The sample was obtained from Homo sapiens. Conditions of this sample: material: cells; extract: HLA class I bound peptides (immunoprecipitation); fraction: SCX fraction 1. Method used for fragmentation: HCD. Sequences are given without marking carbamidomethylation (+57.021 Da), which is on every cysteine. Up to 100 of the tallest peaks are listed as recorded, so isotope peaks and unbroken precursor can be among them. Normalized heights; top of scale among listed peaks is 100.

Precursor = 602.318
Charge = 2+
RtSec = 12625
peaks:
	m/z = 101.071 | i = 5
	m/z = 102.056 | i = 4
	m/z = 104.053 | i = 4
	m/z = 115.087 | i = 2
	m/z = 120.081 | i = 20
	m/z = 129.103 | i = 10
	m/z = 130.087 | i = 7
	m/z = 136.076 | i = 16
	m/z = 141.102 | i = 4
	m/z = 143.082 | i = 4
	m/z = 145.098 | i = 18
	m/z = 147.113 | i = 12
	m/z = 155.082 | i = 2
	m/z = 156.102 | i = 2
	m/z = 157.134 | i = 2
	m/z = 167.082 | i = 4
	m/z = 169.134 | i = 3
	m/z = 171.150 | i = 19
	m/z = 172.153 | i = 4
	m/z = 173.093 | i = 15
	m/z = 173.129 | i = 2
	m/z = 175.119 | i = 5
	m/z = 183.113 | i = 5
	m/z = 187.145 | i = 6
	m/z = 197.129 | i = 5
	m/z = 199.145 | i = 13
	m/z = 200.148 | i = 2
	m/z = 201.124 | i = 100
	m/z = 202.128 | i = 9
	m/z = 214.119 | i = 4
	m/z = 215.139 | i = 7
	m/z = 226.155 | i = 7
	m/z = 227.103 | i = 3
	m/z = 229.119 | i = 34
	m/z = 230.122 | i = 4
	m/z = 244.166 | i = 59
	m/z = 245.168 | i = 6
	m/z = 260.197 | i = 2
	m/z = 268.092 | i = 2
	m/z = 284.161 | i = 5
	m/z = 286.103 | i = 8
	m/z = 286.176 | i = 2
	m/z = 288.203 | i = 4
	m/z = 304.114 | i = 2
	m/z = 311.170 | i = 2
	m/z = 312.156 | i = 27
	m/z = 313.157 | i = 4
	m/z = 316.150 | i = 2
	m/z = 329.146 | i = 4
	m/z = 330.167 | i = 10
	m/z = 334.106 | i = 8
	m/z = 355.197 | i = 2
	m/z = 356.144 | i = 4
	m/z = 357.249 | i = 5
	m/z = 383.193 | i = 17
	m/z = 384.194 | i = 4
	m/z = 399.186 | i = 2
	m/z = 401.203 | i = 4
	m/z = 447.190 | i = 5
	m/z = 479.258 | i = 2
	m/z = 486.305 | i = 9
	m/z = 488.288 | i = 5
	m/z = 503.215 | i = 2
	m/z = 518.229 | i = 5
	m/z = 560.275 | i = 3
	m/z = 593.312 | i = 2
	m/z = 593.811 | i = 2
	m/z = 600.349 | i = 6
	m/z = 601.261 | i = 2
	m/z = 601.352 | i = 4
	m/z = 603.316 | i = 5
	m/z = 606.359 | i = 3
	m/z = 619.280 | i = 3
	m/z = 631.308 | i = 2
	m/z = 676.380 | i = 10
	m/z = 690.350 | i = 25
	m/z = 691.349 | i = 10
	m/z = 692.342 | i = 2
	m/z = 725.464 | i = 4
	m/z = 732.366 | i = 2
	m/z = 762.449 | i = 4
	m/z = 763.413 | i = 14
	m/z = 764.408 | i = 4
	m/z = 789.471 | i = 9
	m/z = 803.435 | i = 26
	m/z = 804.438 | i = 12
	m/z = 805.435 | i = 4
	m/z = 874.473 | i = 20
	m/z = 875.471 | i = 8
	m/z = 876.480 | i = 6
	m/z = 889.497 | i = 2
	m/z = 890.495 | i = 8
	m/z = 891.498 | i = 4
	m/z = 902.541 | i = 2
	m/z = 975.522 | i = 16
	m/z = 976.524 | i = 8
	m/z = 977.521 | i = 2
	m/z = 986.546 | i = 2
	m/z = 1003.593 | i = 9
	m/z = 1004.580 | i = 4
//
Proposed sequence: DLTALSN[+0.9840]MLPK (firm, 99%)
Molecular formula: C52H90N12O18S | Intensity explained: 66% | Bond coverage: 8 of 10 | Protein: Aminopeptidase N (ANPEP, P15144) | Organism: Homo sapiens | Precursor neutral mass: 1202.621 Da | Order not shown by the fragments: D1-L2, S6-N7
Peak identities: 104.05: imm M | 129.10: y1-H2O+ | 130.09: y1-NH3+ | 145.10: internal TA-CO | 147.11: y1+ | 155.08: internal TA-H2O | 173.09: internal TA | 187.15: internal LT-CO | 197.13: internal LT-H2O | 201.12: a2+ | 202.13: a2+ M+1 | 215.14: internal LT | 226.16: y2-H2O+ | 229.12: b2+ | 230.12: b2+ M+1 | 244.17: y2+ | 245.17: y2+ M+1 | 286.18: internal LTA | 312.16: b3-H2O+ | 313.16: b3-H2O+ M+1 | 316.15: internal LSN[+0.9840] | 330.17: b3+ | 334.11: internal SN[+0.9840]M | 357.25: y3+ | 383.19: b4-H2O+ | 384.19: b4-H2O+ M+1 | 401.20: b4+ | 447.19: internal LSN[+0.9840]M | 479.26: y9-H2O++ | 488.29: y4+ | 593.31: prec-H2O++ | 593.81: prec-H2O++ M+1 | 690.35: y6+ | 691.35: y6+ M+1 | 803.44: y7+ | 804.44: y7+ M+1 | 805.44: y7+ M+2 | 874.47: y8+ | 875.47: y8+ M+1 | 876.48: y8+ M+2 | 975.52: y9+ | 976.52: y9+ M+1 | 977.52: y9+ M+2